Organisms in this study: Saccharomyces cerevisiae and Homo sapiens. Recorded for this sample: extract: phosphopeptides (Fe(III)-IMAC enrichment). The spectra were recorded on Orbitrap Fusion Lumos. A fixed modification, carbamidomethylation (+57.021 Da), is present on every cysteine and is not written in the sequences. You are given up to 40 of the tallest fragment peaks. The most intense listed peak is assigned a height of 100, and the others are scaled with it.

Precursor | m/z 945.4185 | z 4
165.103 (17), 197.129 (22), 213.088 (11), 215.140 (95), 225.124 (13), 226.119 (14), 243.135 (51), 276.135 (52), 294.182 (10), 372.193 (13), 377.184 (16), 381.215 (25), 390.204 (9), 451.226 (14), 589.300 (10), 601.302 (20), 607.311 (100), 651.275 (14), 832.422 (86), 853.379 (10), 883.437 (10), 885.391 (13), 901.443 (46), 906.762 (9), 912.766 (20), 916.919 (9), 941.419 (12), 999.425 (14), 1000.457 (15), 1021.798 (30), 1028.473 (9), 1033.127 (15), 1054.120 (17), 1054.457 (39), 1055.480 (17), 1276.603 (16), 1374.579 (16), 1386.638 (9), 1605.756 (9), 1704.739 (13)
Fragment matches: nothing assigned
Rank 1: none found
Observed mass: 3777.645 Da